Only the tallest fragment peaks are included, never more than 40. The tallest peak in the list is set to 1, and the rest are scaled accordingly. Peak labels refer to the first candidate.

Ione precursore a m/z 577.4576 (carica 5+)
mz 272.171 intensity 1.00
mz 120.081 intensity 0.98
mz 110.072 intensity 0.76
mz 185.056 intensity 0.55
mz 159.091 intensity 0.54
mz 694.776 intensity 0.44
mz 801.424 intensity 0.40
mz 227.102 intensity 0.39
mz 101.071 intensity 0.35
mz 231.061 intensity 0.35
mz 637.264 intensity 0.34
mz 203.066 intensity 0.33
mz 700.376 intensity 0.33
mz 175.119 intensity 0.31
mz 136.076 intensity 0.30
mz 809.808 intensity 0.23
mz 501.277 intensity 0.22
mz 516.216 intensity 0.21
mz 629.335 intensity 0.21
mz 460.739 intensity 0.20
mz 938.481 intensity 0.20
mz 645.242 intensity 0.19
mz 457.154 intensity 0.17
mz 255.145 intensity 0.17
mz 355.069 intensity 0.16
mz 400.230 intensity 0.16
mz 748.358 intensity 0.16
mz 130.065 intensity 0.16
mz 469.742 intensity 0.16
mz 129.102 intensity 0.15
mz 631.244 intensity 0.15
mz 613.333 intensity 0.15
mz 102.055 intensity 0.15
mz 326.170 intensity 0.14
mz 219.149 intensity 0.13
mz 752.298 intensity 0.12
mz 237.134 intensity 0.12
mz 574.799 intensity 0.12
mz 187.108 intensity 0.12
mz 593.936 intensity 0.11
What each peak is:
  175.119 y1+ +R
  272.171 y2+ +P
  400.230 y3+ +Q
  501.277 y4+ +T
  629.335 y5+ +Q
  700.376 y6+ +A
  801.424 y7+ +T
  938.481 y8+ +H
  469.742 y8++
  593.936 y15+++
  231.061 b2+ +DD
  457.154 b4+ +PE
  255.145 y2-NH3+
  460.739 y8-H2O++
  574.799 y10-H2O++
  203.066 a2+
  227.102 PE internal
  237.134 VH internal
  326.170 PEV internal
  101.071 imm(Q)
  102.055 imm(E)
  110.072 imm(H)
  120.081 imm(F)
  159.091 imm(W)
Top candidate: DDPEVQFSWFVDDVEVHTAQTQPR, carrying a potassium ion in place of a proton (+37.956 Da) at an undetermined site (confidence 0.40)

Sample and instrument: The sample comes from Drosophila melanogaster. The peptides result from digestion with trypsin. Spectra were recorded on Q Exactive using HCD fragmentation.